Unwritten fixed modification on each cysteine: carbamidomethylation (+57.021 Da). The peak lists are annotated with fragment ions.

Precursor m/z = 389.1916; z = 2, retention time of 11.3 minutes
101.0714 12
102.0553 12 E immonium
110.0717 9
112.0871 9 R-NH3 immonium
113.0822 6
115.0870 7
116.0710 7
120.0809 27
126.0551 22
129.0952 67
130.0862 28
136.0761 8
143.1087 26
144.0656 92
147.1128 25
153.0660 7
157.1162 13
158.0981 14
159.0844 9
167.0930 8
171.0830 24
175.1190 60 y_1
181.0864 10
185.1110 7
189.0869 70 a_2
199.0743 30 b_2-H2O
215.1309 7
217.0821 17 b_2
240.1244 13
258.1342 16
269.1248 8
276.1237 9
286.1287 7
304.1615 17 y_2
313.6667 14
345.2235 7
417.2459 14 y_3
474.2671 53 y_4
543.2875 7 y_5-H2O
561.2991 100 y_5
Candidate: DTSGLER, very high
Elemental formula: C30H52N10O14
Residues the ladder does not order: D1-T2

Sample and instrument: Sample origin: Homo sapiens. Conditions of this sample: strain: U2OS; material: cells; genotype: stable expression of 3xFlag-tagged C3orf33; treatment: anti-Flag affinity purification; medium: DMEM high glucose with 10% FBS; extract: anti-Flag bead eluate (3xFlag peptide competition). Protease: trypsin. The data come from Q Exactive.